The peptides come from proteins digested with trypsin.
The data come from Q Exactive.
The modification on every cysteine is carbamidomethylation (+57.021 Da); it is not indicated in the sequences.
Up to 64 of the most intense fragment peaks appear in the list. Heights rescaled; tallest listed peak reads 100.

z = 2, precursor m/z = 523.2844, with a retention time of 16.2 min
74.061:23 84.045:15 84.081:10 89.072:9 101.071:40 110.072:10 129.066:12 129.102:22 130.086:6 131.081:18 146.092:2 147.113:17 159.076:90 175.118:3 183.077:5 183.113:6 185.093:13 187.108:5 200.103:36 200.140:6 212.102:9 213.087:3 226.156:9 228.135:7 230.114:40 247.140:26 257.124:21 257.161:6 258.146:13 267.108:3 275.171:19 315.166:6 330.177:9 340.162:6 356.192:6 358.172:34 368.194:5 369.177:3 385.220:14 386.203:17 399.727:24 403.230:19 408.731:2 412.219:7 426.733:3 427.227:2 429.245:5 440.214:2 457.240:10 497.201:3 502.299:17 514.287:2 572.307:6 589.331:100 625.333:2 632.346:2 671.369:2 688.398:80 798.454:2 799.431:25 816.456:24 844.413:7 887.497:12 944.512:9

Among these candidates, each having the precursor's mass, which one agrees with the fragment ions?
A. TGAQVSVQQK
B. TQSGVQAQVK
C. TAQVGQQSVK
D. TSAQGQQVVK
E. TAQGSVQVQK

The peptide is TGAQVSVQQK (A). Matching b and y ions: 14 for A, 5 for B, 4 for C, 3 for D and 6 for E.

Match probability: 99%
Annotated peaks: 74.061 is a1, 84.045 is immonium Q-NH3, 84.081 is immonium K-NH3, 101.071 is immonium Q, 129.066 is int(GA), 129.102 is y1-H2O, 130.086 is y1-NH3, 131.081 is a2, 147.113 is y1, 159.076 is b2, 187.108 is int(VS), 200.103 is int(AQ), 200.140 is int(QV-CO), 212.102 is b3-H2O, 228.135 is int(QV), 230.114 is b3, 257.124 is int(QQ), 257.161 is y2-H2O, 258.146 is y2-NH3, 275.171 is y2, 315.166 is int(QVS), 330.177 is a4, 340.162 is b4-H2O, 356.192 is int(VQQ), 358.172 is b4, 385.220 is y3-H2O, 386.203 is y3-NH3, 399.727 is y7-H2O^2+, 403.230 is y3, 408.731 is y7^2+, 429.245 is a5, 440.214 is b5-NH3, 457.240 is b5, 502.299 is y4, 572.307 is y5-NH3, 589.331 is y5, 625.333 is b7-H2O, 671.369 is y6-NH3, 688.398 is y6, 798.454 is y7-H2O, 799.431 is y7-NH3, 816.456 is y7, 887.497 is y8, 944.512 is y9